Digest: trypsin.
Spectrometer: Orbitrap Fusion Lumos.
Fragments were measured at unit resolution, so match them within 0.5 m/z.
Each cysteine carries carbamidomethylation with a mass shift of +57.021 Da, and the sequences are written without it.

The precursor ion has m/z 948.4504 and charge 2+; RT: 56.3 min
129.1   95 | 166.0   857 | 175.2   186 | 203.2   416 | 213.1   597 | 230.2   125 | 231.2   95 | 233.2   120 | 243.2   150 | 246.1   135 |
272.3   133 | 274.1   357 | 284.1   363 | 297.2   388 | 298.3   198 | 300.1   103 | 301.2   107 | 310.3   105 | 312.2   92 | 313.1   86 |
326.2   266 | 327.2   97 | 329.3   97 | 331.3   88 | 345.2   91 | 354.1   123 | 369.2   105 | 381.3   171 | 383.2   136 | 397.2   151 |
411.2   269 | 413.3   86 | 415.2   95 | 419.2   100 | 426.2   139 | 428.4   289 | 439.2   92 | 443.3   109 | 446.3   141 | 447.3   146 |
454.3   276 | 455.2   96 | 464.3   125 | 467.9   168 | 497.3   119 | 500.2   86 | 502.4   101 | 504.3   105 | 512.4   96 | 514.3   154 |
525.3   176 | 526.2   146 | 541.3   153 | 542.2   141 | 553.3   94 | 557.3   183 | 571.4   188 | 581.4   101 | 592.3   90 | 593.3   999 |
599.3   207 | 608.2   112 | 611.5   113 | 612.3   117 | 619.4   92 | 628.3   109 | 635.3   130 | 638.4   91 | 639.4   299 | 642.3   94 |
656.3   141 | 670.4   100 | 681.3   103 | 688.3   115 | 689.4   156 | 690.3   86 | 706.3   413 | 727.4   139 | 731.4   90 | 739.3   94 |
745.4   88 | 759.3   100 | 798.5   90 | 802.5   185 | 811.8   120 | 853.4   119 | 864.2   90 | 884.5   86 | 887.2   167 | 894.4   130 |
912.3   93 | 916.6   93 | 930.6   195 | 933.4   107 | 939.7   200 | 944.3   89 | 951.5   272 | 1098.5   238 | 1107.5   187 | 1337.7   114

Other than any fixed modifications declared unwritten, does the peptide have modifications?
Negative.

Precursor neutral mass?
1894.886 Da = 2 × (m/z − 1.00728).

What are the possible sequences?
1) TENTIETGVGYSTDVGPR (0.99)

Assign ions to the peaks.
ion	m/z
y1	175.2
a2	203.2
b2-H2O	213.1
y2	272.3
y3-NH3	312.2
y3	329.3
b3	345.2
y4	428.4
b4	446.3
b5-H2O	541.3
b6-H2O	670.4
b6	688.3
y7	731.4
y8	894.4
prec-H2O^2	939.7
y9	951.5
y11	1107.5
y13	1337.7

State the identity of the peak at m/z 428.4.
That's y4 at m/z 428.4, in other words the last 4 residues (VGPR), charge 1+.

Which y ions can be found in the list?
y1, y2, y3, y4, y7, y8, y9, y11 and y13.

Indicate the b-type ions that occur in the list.
b3, b4 and b6.

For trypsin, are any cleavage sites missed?
None.